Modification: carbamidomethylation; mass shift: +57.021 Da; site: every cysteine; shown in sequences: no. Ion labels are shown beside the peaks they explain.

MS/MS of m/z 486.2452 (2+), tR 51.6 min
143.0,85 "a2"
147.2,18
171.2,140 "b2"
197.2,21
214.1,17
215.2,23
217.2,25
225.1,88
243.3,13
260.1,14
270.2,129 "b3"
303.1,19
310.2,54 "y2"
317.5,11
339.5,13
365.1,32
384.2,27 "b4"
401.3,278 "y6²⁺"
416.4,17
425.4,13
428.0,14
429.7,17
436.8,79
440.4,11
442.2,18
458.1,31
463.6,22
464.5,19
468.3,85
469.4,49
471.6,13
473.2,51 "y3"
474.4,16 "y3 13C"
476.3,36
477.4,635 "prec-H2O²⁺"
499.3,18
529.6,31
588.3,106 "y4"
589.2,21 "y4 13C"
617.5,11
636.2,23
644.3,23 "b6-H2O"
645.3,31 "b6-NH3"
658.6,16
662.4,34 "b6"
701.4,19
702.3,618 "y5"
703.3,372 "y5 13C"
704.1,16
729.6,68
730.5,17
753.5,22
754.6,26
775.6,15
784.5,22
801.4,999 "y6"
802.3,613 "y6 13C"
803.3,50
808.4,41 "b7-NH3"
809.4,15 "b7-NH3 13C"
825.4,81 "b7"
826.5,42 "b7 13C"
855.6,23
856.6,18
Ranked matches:
  GLVNDYYK [almost certain, 99%]
Modifications: none
Formula: C45H66N10O14
Calculated monoisotopic mass: 970.4760 Da
Mass error: -0.2 ppm
Cleavages seen: 6 of 7
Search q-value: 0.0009
Protein match: M3 family oligoendopeptidase (HNR31_001020, A0A7V9Z563)
Location: 86-93
Protein's organism: Thermaerobacillus caldiproteolyticus
Order taken from the database: G1-L2

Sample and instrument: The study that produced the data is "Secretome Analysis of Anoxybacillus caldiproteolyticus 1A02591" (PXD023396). Material from Thermaerobacillus caldiproteolyticus was analysed. The protein sample was treated with trypsin for digestion. Fragmentation by CID; spectra measured on LTQ Orbitrap Elite. The fragment scans are low resolution (about ±0.5 m/z).